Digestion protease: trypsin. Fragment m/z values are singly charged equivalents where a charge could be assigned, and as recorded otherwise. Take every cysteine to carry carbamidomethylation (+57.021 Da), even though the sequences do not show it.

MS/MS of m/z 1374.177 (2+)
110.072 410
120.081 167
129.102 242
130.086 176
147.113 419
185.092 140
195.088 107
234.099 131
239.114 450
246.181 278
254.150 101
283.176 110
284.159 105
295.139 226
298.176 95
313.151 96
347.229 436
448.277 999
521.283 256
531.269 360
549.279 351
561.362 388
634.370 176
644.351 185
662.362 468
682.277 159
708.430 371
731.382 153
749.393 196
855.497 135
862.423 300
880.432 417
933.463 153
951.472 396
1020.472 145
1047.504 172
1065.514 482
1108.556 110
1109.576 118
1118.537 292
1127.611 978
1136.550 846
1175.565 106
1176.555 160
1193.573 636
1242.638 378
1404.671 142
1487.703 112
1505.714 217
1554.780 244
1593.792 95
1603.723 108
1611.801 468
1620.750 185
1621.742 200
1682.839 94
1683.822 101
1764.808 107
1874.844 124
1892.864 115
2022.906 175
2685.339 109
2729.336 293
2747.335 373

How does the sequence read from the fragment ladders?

For precursor m/z 1374.177 and charge 2+: neutral mass 2746.339 Da.

Beginning at water plus a proton (19.018), read the y ions from the C-terminus:
y1 147.113: +128.095 = K
y2 246.181: +99.068 = V
y3 347.229: +101.048 = T
y4 448.277: +101.048 = T
y5 561.362: +113.085 = L/I
y6 708.430: +147.068 = F
y7 855.497: +147.067 = F
y ion 1127.611: +272.114 = an unassigned stretch
y ion 1242.638: +115.027 = maybe D
y ion 1554.780: +312.142 = an unassigned stretch
y ion 1611.801: +57.021 = G
y ion 1682.839: +71.038 = A
The whole peptide (MH+) lies 1064.51 above the last y ion, matching an unassigned stretch

Here is the b series, read from the N-terminus and starting from a proton (1.007):
b2 239.114: +238.107 = possibly H + T
b ion 549.279: +310.165 = an unassigned stretch
b ion 662.362: +113.083 = L/I
b ion 749.393: +87.031 = S
b ion 880.432: +131.039 = M
b ion 951.472: +71.040 = A
b ion 1065.514: +114.042 = N
b ion 1136.550: +71.036 = A
b ion 1193.573: +57.023 = G
b ion 1404.671: +211.098 = possibly N + P
b ion 1505.714: +101.043 = T
b ion 1620.750: +115.036 = maybe D
b ion 1764.808: +144.058 = possibly G + S
b ion 1892.864: +128.056 = Q

From these steps alone: (238.107 Da)(310.165 Da)LSMANAG(211.098 Da)T(115.036 Da)(144.058 Da)QFFLTTVK. Mass does not tell L from I, so L stands for either.

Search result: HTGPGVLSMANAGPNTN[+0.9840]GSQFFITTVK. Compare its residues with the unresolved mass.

- HT: calculated 238.107, observed 238.107
- GPGV: calculated 310.164, observed 310.165
- PN: calculated 211.096, observed 211.098
- N[+0.9840]: calculated 115.027, observed 115.036
- GS: calculated 144.053, observed 144.058
Total: 2746.338 Da calculated, 2746.339 Da from the precursor.

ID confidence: almost certain
Annotated peaks: {"110.072": "immonium H", "120.081": "immonium F", "129.102": "y1-H2O", "130.086": "y1-NH3", "147.113": "y1", "239.114": "b2", "246.181": "y2", "254.150": "PGV internal", "295.139": "PNT-H2O internal", "313.151": "PNT internal", "347.229": "y3", "448.277": "y4", "521.283": "a6", "531.269": "b6-H2O", "549.279": "b6", "561.362": "y5", "634.370": "a7", "644.351": "b7-H2O", "662.362": "b7", "708.430": "y6", "731.382": "b8-H2O", "749.393": "b8", "855.497": "y7", "862.423": "b9-H2O", "880.432": "b9", "933.463": "b10-H2O", "951.472": "b10", "1020.472": "b21++", "1047.504": "b11-H2O", "1065.514": "b11", "1108.556": "a12", "1118.537": "b12-H2O", "1127.611": "y10", "1136.550": "b12", "1175.565": "b13-H2O", "1176.555": "b13-NH3", "1193.573": "b13", "1242.638": "y11", "1404.671": "b15", "1487.703": "b16-H2O", "1505.714": "b16", "1554.780": "y14", "1593.792": "y15-H2O", "1603.723": "b17-NH3", "1611.801": "y15", "1620.750": "b17", "1621.742": "b17 13C", "1682.839": "y16", "1764.808": "b19", "1874.844": "b20-H2O", "1892.864": "b20", "2022.906": "b21-NH3", "2747.335": "precursor"}